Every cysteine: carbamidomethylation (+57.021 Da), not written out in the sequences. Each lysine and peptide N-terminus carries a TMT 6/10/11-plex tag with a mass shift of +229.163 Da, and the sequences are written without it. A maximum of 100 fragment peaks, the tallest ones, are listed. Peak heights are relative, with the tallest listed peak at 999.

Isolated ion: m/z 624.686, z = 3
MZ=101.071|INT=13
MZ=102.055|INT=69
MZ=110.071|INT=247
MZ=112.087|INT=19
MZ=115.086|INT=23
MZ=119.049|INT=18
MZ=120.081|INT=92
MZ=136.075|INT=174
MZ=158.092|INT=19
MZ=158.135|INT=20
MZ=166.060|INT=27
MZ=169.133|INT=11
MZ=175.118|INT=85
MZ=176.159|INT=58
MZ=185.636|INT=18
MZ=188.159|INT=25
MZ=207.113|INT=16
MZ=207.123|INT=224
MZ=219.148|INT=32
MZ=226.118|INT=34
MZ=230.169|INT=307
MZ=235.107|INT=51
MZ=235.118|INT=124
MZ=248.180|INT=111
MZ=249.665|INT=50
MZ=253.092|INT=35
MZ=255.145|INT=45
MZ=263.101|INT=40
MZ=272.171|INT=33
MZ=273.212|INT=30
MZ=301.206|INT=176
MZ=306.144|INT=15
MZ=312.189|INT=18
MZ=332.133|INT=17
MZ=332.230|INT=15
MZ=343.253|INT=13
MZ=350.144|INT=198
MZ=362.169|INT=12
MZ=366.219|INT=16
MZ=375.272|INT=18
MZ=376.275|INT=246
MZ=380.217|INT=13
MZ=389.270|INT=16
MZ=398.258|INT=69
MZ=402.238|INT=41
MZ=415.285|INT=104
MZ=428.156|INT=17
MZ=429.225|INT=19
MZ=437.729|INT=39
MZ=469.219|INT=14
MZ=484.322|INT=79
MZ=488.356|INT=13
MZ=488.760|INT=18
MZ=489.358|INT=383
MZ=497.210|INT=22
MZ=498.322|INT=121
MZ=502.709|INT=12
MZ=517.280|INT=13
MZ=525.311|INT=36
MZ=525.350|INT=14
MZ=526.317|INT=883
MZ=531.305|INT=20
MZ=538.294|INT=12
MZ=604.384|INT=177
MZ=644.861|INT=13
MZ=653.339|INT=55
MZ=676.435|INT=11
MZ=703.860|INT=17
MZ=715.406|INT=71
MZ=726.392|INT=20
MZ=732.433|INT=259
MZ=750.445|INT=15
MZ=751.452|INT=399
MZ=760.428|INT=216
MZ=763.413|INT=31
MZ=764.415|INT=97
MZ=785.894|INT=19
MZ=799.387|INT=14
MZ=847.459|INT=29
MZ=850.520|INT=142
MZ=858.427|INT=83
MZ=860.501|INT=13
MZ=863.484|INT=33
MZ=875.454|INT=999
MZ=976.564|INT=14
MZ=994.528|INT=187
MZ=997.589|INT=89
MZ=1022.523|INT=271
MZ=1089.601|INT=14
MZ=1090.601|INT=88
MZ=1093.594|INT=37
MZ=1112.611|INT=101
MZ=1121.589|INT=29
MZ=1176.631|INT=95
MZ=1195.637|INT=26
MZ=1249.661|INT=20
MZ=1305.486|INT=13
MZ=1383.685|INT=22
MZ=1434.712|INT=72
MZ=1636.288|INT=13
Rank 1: APQPHDFVFDLK
Match confidence: confident, 99%
Modified residues: only the fixed ones
Chemical formula: C83[13C]8H136N18[15N]2O22
Bonds covered: 10 of 11
Source protein: Calponin-homology (CH) domain-containing protein (NEMVEDRAFT_v1g239614, A7RNL3)
Protein positions: 2905-2916
Taxon: Nematostella vectensis
Cleavage: one end was not made by the enzyme
Residues the ladder does not order: P4-H5
Annotation:
  376.275 y1
  489.358 y2
  604.384 y3
  751.452 y4
  850.520 y5
  997.589 y6
  1112.611 y7
  301.206 b1
  398.258 b2
  526.317 b3
  760.428 b5
  875.454 b6
  1022.523 b7
  1121.589 b8
  1383.685 b10
  858.427 b6-NH3
  429.225 b6-H2O++
  273.212 a1
  498.322 a3
  732.433 a5
  847.459 a6
  994.528 a7
  1093.594 a8
  207.123 internal PH-CO
  226.118 internal PQ
  235.107 internal DF-CO
  235.118 internal PH
  253.092 internal HD
  263.101 internal DF
  350.144 internal PHD
  362.169 internal DFV
  497.210 internal PHDF
  101.071 Imm-Q
  110.071 Imm-H
  120.081 Imm-F
  230.169 cleaved tag

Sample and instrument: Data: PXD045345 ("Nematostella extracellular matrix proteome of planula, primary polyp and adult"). Source organism: Nematostella vectensis. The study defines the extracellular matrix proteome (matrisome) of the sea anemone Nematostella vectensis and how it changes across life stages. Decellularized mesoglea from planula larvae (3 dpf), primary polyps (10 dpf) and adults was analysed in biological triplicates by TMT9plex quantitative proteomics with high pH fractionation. Recorded for this sample: material: decellularized mesoglea (extracellular matrix). Peptides were generated by digestion with trypsin. Instrument of acquisition: Q Exactive.